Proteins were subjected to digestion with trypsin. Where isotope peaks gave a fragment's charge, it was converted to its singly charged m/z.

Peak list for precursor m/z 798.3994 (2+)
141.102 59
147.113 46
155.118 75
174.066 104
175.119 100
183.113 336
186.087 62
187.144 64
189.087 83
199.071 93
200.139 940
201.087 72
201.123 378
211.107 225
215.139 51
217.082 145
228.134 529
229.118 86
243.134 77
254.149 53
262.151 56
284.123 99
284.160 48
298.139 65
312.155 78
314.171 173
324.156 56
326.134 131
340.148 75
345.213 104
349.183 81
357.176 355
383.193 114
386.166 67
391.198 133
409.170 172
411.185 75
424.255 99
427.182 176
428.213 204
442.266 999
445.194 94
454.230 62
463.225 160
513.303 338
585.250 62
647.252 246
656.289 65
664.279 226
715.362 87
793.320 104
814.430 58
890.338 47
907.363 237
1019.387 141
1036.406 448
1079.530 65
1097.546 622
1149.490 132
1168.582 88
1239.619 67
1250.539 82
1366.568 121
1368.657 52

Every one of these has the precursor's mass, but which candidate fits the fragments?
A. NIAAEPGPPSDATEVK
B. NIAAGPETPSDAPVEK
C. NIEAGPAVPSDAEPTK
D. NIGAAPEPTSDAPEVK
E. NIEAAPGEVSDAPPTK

NIEAAPGEVSDAPPTK (E).

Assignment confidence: 0.99
Peak assignments: {"147.113": "y1", "200.139": "a2", "201.087": "internal EA", "201.123": "internal EV-CO", "211.107": "b2-NH3", "215.139": "internal IE-CO", "228.134": "b2", "229.118": "internal EV", "243.134": "internal IE", "284.123": "internal PGE", "314.171": "internal IEA", "340.148": "b3-NH3", "345.213": "y3", "357.176": "b3", "383.193": "internal PGEV", "411.185": "b4-NH3", "424.255": "y4-H2O", "428.213": "b4", "442.266": "y4", "513.303": "y5", "585.250": "internal PGEVSD", "715.362": "y7", "814.430": "y8", "1079.530": "y11-H2O", "1097.546": "y11", "1168.582": "y12", "1239.619": "y13", "1368.657": "y14"}